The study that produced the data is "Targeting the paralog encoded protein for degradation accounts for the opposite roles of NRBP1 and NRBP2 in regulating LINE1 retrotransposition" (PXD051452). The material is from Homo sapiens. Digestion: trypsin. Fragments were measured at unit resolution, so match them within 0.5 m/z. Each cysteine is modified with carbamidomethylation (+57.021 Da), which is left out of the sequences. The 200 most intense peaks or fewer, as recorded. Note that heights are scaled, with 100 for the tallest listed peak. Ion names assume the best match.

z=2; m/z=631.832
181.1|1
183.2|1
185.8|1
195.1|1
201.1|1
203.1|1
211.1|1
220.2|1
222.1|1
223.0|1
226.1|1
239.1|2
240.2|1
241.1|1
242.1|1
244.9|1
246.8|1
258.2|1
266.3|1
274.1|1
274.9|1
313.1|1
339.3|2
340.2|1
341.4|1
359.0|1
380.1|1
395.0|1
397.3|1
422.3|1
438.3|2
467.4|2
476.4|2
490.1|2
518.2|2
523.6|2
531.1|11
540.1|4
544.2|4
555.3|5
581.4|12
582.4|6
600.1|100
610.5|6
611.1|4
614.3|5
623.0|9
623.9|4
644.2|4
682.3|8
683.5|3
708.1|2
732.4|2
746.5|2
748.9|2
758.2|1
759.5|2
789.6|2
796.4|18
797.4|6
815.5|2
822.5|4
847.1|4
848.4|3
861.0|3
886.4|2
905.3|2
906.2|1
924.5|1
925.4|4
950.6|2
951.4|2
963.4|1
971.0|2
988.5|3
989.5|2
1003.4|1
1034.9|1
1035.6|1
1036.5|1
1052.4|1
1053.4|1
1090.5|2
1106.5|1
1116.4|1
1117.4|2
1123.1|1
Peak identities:
y3+ +YQK	438.3
y5+ +PM(ox)	682.3
y6+ +N	796.4
b3+ +(+26)-LAQ	339.3
b5+ +KN	581.4
b8+ +PM(ox)Y	988.5
prec-H2O++	623.0
b5+ isotope	582.4
Sequence: (+26)-LAQKNPM(ox)YQK (confidence 85%)
Calculated monoisotopic mass: 1261.6489 Da
Intensity explained: 20%
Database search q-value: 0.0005
Organism: Homo sapiens
Precursor neutral mass: 1261.649 Da
Order not fixed by the main ion series: L1-Q3, P6-M7, Q9-K10